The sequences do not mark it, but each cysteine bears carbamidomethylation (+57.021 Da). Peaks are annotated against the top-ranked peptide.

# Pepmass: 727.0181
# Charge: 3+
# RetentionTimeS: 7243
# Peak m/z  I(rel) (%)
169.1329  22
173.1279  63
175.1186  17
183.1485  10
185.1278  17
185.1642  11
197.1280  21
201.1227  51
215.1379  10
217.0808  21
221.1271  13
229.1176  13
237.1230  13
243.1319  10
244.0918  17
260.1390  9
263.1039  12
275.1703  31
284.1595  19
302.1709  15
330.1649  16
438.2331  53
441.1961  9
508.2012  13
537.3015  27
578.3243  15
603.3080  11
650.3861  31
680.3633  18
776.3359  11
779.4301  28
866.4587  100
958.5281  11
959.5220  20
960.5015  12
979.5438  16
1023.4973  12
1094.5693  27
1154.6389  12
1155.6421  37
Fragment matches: y8 866.4587, a2 173.1279, y4 438.2331, b2 201.1227, y3 275.1703, y6 650.3861, y7 779.4301, y5 537.3015, y10 1094.5693, int. LT-H2O 197.1280, int. SE 217.0808, b3-H2O 284.1595, int. QD 244.0918, y9 979.5438, int. ISE 330.1649, b3 302.1709, int. DI 229.1176, int. TYQD 508.2012, int. FN(+0.98) 263.1039, y11-NH3²⁺ 603.3080, int. LT 215.1379, int. EL 243.1319
Sequence: SLTFN(+0.98)ETYQDISELVYGAK - 0.80 / SLTFNETYQ(+0.98)DISELVYGAK - 0.10
Neutral mass: 2178.032 Da

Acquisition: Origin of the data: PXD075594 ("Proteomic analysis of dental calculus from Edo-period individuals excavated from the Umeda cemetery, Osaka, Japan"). The origin of the sample is Homo sapiens. Experimental condition: material: dental calculus (archaeological). For digestion, trypsin was used. Spectra were acquired by HCD fragmentation; the instrument was Q Exactive Plus.